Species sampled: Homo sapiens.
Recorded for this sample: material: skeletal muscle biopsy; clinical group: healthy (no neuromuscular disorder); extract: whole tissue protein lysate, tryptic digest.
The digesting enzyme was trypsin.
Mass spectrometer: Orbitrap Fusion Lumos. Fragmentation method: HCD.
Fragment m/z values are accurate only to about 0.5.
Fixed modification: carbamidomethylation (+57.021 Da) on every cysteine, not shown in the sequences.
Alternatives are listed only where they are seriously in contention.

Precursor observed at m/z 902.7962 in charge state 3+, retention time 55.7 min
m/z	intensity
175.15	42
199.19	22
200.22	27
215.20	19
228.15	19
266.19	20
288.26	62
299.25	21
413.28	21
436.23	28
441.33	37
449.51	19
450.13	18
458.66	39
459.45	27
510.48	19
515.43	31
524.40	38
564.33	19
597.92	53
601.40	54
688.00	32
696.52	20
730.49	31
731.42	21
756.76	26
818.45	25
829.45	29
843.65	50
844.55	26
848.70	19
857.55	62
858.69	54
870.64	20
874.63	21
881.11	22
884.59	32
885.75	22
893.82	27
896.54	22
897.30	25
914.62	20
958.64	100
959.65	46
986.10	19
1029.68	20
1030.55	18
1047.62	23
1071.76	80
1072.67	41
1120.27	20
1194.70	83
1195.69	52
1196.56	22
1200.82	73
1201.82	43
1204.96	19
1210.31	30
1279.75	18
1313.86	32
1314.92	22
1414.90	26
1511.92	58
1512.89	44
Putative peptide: NLAHQHQSMFPTLEIDIEGQLKR at M+1 - leaning, 75%; alternatively other - doubtful, 25%
Marked peaks:
mz,ion
958.64,y(8)
1194.70,b(10)
1071.76,y(9)
1200.82,y(10)
1511.92,y(13)
601.40,y(5)
597.92,b(10)(2+)
1195.69,b(10) isotope
843.65,y(7)
959.65,y(8) isotope
1512.89,y(13) isotope
1201.82,y(10) isotope
175.15,y(1)
1072.67,y(9) isotope
524.40,b(9)(2+)
1313.86,y(11)
688.00,b(12)-H2O(2+)
730.49,y(6)
829.45,b(7)
436.23,b(4)
200.22,a(2)
756.76,y(13)(2+)
1414.90,y(12)
844.55,y(7) isotope
1047.62,b(9)
896.54,precursor-H2O(3+)
1314.92,y(11) isotope
874.63,b(15)(2+)
299.25,b(3)
564.33,b(5)
228.15,b(2)